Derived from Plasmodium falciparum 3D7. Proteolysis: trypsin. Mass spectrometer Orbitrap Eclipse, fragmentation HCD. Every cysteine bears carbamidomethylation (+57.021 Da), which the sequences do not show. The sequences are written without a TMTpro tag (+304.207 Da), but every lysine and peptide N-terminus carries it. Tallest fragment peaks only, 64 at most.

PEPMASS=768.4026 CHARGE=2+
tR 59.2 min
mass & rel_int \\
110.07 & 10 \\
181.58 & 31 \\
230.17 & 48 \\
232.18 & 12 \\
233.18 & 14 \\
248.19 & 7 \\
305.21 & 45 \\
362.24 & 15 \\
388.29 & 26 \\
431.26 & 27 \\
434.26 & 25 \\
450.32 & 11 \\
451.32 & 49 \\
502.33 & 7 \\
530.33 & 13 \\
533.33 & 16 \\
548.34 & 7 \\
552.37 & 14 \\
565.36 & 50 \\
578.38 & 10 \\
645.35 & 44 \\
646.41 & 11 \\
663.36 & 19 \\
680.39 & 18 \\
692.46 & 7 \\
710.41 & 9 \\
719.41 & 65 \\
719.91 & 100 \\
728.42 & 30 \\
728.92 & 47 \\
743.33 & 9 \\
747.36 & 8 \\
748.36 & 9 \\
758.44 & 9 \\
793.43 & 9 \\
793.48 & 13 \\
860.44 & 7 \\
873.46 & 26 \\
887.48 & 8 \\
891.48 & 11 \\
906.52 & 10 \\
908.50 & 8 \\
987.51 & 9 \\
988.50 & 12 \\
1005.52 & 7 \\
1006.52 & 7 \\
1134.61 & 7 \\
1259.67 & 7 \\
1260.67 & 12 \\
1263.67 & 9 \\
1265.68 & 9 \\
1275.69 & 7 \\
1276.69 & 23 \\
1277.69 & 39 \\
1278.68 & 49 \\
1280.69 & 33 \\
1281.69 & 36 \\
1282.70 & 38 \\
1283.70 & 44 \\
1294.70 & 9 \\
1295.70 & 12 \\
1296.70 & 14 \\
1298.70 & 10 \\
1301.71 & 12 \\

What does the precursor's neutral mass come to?
1534.791 Da, from (m/z − 1.00728) × 2.

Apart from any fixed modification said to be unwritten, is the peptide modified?
Yes, this peptide has phosphorylation on S2.

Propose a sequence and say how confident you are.
GS[Phospho]VDIDNK, 0.99

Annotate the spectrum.
305.21 [cleaved tag], 362.24 [b1], 431.26 [b2-H3PO4], 451.32 [y1], 530.33 [b3-H3PO4], 548.34 [y2-NH3], 565.36 [y2], 645.35 [b4-H3PO4], 663.36 [y3-NH3], 680.39 [y3], 719.41 [precursor-H3PO4++], 719.91 [precursor-H3PO4++ isotope], 743.33 [b4], 758.44 [b5-H3PO4], 793.48 [y4], 873.46 [b6-H3PO4], 891.48 [y5-NH3], 908.50 [y5], 987.51 [b7-H3PO4]

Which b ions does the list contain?
b1 and b4.

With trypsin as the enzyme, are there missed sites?
No.

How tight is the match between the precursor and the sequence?
Expected m/z 768.4017; deviation +1.1 ppm.

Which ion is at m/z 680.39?
m/z 680.39 is y3: the last 3 residues (DNK), charge 1+.